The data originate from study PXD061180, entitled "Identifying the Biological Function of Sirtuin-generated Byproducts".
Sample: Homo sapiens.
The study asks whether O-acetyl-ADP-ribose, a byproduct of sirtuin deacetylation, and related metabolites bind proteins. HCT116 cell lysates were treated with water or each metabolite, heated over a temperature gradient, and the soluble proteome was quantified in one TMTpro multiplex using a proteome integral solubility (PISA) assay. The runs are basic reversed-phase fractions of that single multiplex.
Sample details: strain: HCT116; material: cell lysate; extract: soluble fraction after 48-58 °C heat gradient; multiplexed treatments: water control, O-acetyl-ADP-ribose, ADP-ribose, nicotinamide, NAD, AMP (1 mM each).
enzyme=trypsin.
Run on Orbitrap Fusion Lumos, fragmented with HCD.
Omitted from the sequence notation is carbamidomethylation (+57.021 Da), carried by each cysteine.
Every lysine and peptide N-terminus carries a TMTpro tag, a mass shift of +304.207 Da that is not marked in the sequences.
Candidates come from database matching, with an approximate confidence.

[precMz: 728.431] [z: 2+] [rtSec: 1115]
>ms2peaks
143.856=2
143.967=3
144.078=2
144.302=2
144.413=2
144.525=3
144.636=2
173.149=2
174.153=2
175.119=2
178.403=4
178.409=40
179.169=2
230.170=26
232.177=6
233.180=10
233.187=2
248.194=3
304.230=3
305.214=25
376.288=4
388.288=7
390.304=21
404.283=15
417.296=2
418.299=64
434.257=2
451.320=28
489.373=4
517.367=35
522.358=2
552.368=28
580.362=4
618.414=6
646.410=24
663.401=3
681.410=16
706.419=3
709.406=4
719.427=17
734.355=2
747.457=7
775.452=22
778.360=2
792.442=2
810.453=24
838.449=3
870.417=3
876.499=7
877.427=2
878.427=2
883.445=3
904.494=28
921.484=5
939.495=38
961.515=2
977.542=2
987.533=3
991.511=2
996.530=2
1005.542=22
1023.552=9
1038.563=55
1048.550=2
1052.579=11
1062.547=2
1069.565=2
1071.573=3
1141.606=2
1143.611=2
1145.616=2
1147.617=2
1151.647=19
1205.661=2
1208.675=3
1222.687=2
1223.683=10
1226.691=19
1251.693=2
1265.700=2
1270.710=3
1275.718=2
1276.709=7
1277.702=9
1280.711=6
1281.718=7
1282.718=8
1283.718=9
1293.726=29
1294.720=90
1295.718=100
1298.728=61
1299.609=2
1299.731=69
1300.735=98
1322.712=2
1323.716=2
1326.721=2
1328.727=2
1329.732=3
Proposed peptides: {"IVEEETK": "confident"}
Mods: only the fixed ones | Elemental formula: C52[13C]14H112N10[15N]4O21 | Monoisotopic mass: 1454.8478 Da | Cleavages seen: 6 of 6 | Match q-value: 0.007 | From protein: Microfibrillar-associated protein 1 (MFAP1, P55081) | Protein positions: 243-249 | Taxon: Homo sapiens | Observed mass: 1454.847 Da | Order taken from the database: none
Fragment matches: tag ion 305.214, a1 390.304, b1 418.299, y1 451.320, a2 489.373, b2 517.367, y2 552.368, a3 618.414, b3 646.410, y3-H2O 663.401, y3 681.410, p-H2O^2+ 719.427, a4 747.457, b4 775.452, y4-H2O 792.442, y4 810.453, a5 876.499, b5 904.494, y5-H2O 921.484, y5 939.495, a6 977.542, b6-H2O 987.533, b6 1005.542, y6 1038.563